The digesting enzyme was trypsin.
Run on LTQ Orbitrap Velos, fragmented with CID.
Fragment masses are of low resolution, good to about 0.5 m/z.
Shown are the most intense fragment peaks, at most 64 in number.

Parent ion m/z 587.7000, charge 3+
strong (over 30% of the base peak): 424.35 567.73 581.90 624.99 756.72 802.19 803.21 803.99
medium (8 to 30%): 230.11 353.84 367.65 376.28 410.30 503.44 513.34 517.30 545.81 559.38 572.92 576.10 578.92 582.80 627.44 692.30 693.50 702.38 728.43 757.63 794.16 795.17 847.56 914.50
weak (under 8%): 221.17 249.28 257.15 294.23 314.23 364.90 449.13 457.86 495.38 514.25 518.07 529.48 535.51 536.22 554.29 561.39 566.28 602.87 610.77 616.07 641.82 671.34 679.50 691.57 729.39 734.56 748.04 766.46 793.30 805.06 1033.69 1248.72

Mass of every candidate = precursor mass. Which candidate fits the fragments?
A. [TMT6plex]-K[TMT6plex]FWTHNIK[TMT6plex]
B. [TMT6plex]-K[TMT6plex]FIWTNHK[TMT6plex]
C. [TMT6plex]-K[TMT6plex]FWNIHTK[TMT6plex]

Selected: B, [TMT6plex]-K[TMT6plex]FIWTNHK[TMT6plex].

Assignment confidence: 0.99
Peaks accounted for: 257.15 -> y2^2; 294.23 -> b1^2; 314.23 -> y3^2; 364.90 -> y4^2; 367.65 -> b2^2; 376.28 -> y1; 424.35 -> b3^2; 457.86 -> y5^2; 495.38 -> y2-18; 513.34 -> y2; 517.30 -> b4^2; 567.73 -> b5^2; 578.92 -> y7-18^2; 581.90 -> prec-18^3; 616.07 -> b6-18^2; 624.99 -> b6^2; 627.44 -> y3; 693.50 -> b7^2; 728.43 -> y4; 729.39 -> y4 iso1; 734.56 -> b2; 847.56 -> b3; 914.50 -> y5; 1033.69 -> b4; 1248.72 -> b6